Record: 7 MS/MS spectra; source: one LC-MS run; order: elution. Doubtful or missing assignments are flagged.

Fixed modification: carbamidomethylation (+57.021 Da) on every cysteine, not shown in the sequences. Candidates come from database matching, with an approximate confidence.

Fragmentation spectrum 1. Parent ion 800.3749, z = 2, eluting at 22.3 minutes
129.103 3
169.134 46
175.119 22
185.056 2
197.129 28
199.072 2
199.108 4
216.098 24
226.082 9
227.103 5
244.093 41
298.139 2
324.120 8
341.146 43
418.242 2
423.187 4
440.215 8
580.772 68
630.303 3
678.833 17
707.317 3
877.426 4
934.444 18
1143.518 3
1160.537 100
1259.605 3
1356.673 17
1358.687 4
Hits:
  NEPVPEGGICEKDR	99%
Modifications: only the fixed ones | Mass error: -0.4 ppm | Intensity explained: 94% | Cleavages seen: 8 of 13 | Protein match: Signal peptidase I (Pden_0420, A1AZ40) | Protein positions: 153-166 | Precursor neutral mass: 1598.735 Da | Residues whose order the peaks leave open: N1-E2, P5-E6, G8-I9, C10-E11, K12-D13
Peaks accounted for: y1+ (175.119), y3+ (418.242), y5+ (707.317), y7+ (877.426), y8+ (934.444), y10+ (1160.537), y10++ (580.772), y11+ (1259.605), y11++ (630.303), y12++ (678.833), b2+ (244.093), b3+ (341.146), b4+ (440.215), y10-NH3+ (1143.518), b2-H2O+ (226.082), b3-NH3+ (324.120), b4-NH3+ (423.187), a2+ (216.098), internal-PV-CO (169.134), internal-PV (197.129), internal-EP-CO (199.108), internal-EP (227.103)

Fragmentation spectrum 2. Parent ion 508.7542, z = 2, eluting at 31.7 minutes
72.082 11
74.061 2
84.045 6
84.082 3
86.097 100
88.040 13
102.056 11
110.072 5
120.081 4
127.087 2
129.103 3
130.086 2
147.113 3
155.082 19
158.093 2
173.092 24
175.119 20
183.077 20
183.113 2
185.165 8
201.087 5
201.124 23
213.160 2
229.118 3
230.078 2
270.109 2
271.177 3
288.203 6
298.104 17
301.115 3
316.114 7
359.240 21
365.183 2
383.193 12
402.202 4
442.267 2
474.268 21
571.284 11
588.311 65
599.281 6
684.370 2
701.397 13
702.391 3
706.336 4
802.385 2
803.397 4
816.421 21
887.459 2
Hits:
  EADINDALR	99%
Modifications: none | Mass error: +0.4 ppm | Intensity explained: 80% | Cleavages seen: 8 of 8 | Protein match: DNA-directed RNA polymerase subunit beta (rpoB, A1B015) | Protein positions: 1228-1236 | Precursor neutral mass: 1015.494 Da | Residues whose order the peaks leave open: none
Peaks accounted for: y1+ (175.119), y2+ (288.203), y3+ (359.240), y4+ (474.268), y5+ (588.311), y6+ (701.397), y7+ (816.421), y8+ (887.459), b2+ (201.087), b3+ (316.114), y1-NH3+ (158.093), y2-NH3+ (271.177), y5-NH3+ (571.284), y6-NH3+ (684.370), b2-H2O+ (183.077), b3-H2O+ (298.104), a1+ (102.056), a2+ (173.092), internal-DI-CO (201.124), internal-DI (229.118), internal-ND (230.078), internal-NDA (301.115), imm. E-H2O (84.045), imm. L/I (86.097), imm. D (88.040)

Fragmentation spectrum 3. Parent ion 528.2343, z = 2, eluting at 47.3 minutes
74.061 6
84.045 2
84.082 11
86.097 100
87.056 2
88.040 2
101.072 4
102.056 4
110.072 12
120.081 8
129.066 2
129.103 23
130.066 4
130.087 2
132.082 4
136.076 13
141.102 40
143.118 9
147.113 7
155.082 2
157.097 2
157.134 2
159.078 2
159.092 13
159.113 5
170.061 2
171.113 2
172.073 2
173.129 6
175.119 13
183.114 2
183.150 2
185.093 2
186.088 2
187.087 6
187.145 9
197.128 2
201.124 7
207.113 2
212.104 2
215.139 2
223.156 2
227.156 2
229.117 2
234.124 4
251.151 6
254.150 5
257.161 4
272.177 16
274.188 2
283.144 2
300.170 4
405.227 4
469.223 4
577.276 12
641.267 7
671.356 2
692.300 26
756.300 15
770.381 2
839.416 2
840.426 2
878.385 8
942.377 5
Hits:
  IWDGDFM(ox)R	99%
Modifications: oxidation on M7 | Mass error: -0.2 ppm | Intensity explained: 49% | Cleavages seen: 5 of 7 | Protein match: Phosphoribosylaminoimidazole-succinocarboxamide synthase (purC, A1B601) | Protein positions: 184-191 | Precursor neutral mass: 1054.454 Da | Residues whose order the peaks leave open: G4-D5, F6-M7
Peaks accounted for: y1+ (175.119), y3+ (469.223), y5+ (641.267), y6+ (756.300), y7+ (942.377), b2+ (300.170), y3-CH4SO+ (405.227), y5-CH4SO+ (577.276), y6-CH4SO+ (692.300), y7-CH4SO+ (878.385), a2+ (272.177), imm. L/I (86.097), imm. D (88.040), imm. F (120.081), imm. W (159.092)

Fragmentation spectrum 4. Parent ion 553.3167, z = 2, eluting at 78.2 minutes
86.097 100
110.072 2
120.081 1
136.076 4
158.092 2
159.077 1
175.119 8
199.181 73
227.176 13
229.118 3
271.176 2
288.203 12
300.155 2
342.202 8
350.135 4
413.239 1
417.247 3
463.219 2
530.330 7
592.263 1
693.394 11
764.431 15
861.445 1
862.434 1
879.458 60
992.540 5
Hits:
  LIDAYLELR	99%
Modifications: none | Mass error: +0.8 ppm | Intensity explained: 99% | Cleavages seen: 8 of 8 | Protein match: Nitrite/sulfite reductase, hemoprotein beta-component, ferrodoxin domain protein (Pden_0655, A1AZS3) | Protein positions: 515-523 | Precursor neutral mass: 1104.619 Da | Residues whose order the peaks leave open: none
Peaks accounted for: y1+ (175.119), y2+ (288.203), y3+ (417.247), y4+ (530.330), y5+ (693.394), y6+ (764.431), y7+ (879.458), y8+ (992.540), b2+ (227.176), b3+ (342.202), b4+ (413.239), y1-NH3+ (158.092), y2-NH3+ (271.176), y7-H2O+ (861.445), y7-NH3+ (862.434), a2+ (199.181), internal-ID (229.118), internal-IDA (300.155), internal-DAY (350.135), internal-IDAY (463.219), imm. L/I (86.097), imm. Y (136.076)

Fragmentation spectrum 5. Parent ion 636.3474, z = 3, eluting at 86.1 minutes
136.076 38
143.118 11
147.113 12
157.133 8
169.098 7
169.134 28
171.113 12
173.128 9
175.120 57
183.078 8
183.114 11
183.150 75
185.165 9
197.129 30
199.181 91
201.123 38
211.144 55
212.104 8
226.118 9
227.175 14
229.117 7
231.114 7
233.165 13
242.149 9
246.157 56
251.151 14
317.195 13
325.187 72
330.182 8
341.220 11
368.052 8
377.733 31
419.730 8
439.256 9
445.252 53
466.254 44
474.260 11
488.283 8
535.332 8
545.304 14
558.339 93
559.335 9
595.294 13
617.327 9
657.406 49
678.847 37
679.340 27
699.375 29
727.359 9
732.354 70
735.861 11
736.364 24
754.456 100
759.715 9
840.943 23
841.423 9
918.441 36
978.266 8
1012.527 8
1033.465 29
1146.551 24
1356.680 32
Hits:
  IIPINPLIDWHEPHGR	99%
Modifications: none | Mass error: -0.5 ppm | Intensity explained: 36% | Cleavages seen: 10 of 15 | Protein match: Putative glutathione S-transferase (Pden_1732, A1B2T5) | Protein positions: 308-323 | Precursor neutral mass: 1906.020 Da | Residues whose order the peaks leave open: P3-I4, P6-L7, P13-G15
Peaks accounted for: y1+ (175.120), y4+ (466.254), y5+ (595.294), y6+ (732.354), y7+ (918.441), y8+ (1033.465), y9+ (1146.551), y11+ (1356.680), y11++ (678.847), y12++ (735.861), y14++ (840.943), b2+ (227.175), y12-NH3++ (727.359), a2+ (199.181), internal-PIN (325.187), internal-PLID (439.256)

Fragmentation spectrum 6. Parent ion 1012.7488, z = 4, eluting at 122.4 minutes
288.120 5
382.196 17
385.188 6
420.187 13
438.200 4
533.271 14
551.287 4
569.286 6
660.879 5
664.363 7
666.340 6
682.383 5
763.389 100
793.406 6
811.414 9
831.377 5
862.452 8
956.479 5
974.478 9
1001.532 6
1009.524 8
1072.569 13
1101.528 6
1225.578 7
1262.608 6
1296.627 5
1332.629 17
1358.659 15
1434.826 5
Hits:
  EPAGTLLEYATDAPGFTLDEAPEHLGETLFVPPHDAAR	60%
Precursor neutral mass: 4046.966 Da
Peaks accounted for: y6+ (666.340), y7+ (763.389), y7++ (382.196), y8+ (862.452), y9+ (1009.524), y25++ (1358.659), b6+ (569.286), b7+ (682.383), b8+ (811.414), b9+ (974.478), b13+ (1332.629), b5-H2O+ (438.200), b6-H2O+ (551.287), b7-H2O+ (664.363), b8-H2O+ (793.406), b9-H2O+ (956.479), internal-ATD (288.120)

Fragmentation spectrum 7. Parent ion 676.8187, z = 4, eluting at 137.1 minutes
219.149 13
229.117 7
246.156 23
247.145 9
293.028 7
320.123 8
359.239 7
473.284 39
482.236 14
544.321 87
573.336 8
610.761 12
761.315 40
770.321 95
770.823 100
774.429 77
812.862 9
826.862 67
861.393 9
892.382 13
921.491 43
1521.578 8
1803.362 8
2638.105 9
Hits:
  ESADHAHLTEEFGDLMFVMANLAR	90%
Modifications: none | Mass error: +1.3 ppm | Intensity explained: 90% | Cleavages seen: 9 of 23 | Protein match: Nucleoside triphosphate pyrophosphohydrolase (Pden_1418, A1B1X5) | Protein positions: 204-227 | Precursor neutral mass: 2703.246 Da | Residues whose order the peaks leave open: E1-E11, F12-D14, V18-M19, A23-R24
Peaks accounted for: y2+ (246.156), y3+ (359.239), y4+ (473.284), y5+ (544.321), y7+ (774.429), y8+ (921.491), b11++ (610.761), b14++ (770.321), b15++ (826.862), b16++ (892.382), b14-H2O++ (761.315), internal-FV-CO (219.149), internal-DL (229.117), internal-FV (247.145), internal-FGD (320.123), b14++ isotope (770.823)

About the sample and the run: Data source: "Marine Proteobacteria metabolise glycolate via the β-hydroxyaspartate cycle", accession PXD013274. Material from Paracoccus denitrificans PD1222 was analysed. Mid-exponential cells in minimal medium with succinate or glycolate; SDS lysis with heat and sonication, TCEP reduction, iodoacetamide alkylation, SP3 cleanup, trypsin digestion, C18 desalting; LC-MS/MS on Q Exactive. The peptides come from proteins digested with trypsin. Instrument: Q Exactive.